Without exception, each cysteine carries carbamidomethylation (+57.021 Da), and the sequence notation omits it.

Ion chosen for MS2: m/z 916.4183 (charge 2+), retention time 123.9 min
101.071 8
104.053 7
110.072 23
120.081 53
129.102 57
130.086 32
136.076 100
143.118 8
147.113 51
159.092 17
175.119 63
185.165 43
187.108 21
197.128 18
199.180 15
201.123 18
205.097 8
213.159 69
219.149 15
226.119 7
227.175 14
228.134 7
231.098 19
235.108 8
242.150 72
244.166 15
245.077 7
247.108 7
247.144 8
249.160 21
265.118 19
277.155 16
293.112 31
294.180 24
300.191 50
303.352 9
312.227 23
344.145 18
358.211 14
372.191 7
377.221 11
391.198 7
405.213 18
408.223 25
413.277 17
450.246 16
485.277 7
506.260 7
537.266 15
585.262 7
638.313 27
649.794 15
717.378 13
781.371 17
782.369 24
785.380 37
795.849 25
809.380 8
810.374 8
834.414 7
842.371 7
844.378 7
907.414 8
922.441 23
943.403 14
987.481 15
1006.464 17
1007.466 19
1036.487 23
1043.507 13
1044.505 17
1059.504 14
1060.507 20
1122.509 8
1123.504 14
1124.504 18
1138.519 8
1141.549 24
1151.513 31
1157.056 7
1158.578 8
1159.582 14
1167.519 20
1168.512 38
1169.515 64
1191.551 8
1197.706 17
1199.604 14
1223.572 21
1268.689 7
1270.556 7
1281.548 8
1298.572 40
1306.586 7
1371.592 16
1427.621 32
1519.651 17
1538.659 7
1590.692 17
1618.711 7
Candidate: GALYEFDNHFTENFK (prob. 99%)
Mods: none
Molecular formula: C85H114N20O26
Theoretical neutral mass: 1830.8213 Da
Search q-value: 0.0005
Precursor neutral mass: 1830.822 Da
Explained peaks: {"101.071": "a2", "110.072": "imm. H", "120.081": "imm. F", "129.102": "y1-H2O", "130.086": "y1-NH3", "136.076": "imm. Y", "147.113": "y1", "242.150": "b3", "277.155": "y2-NH3", "294.180": "y2", "377.221": "a4", "391.198": "y3-NH3", "405.213": "b4", "408.223": "y3", "537.266": "y4", "638.313": "y5", "649.794": "y10++", "785.380": "y6", "795.849": "y12++", "907.414": "p-H2O++", "922.441": "y7", "1036.487": "y8", "1151.513": "y9", "1281.548": "y10-NH3", "1298.572": "y10", "1427.621": "y11", "1538.659": "b13", "1590.692": "y12"}

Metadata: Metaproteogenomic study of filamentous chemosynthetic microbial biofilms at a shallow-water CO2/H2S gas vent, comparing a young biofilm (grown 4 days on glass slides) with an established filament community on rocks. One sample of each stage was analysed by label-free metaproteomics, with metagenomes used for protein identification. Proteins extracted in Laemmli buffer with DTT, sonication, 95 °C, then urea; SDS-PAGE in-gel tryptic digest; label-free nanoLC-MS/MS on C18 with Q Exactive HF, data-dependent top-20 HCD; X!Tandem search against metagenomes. Sample conditions: organism: microbial mat metagenome (Epsilon- and Gammaproteobacteria); material: filamentous microbial biofilm; setting: shallow-water marine gas vent, about 3 m depth; extract: total protein, Laemmli buffer and urea, in-gel trypsin digest; method: label-free nanoLC-MS/MS, C18, Q Exactive HF, data-dependent acquisition. Enzyme: trypsin.